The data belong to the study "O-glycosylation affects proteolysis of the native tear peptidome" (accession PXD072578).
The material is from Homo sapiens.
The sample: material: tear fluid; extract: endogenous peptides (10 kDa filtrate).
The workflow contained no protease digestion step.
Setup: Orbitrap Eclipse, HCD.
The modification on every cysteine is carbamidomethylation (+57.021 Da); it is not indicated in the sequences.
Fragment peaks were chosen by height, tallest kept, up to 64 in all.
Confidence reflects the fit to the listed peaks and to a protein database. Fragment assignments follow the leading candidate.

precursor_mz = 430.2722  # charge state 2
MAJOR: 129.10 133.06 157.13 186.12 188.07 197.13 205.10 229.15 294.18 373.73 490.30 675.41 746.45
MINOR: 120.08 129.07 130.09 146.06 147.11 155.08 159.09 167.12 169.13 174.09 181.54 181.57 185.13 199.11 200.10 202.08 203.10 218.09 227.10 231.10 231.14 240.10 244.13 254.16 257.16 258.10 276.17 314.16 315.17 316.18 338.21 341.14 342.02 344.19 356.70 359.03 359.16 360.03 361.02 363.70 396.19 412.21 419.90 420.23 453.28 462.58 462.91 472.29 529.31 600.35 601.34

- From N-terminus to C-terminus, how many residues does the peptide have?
  8 residues in total.

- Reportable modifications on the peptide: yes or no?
  The answer is no.

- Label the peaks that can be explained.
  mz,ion
147.11,y1
294.18,y2
490.30,y4
675.41,y6
338.21,y6++
746.45,y7
373.73,y7++
185.13,b2
129.10,y1-H2O
130.09,y1-NH3
276.17,y2-H2O
472.29,y4-H2O
167.12,b2-H2O
157.13,a2
257.16,internal-AGK
344.19,internal-PVF
120.08,immonium F

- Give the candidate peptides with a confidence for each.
  LAGKPVFK (99%)

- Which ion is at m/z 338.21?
  mz=338.21; ion=y6++; description=the last 6 residues (GKPVFK), charge 2+

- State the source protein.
  Secretoglobin family 1D member 1 (SCGB1D1, O95968), residues 36 to 43.

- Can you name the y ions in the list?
  y1, y2, y4, y6 and y7.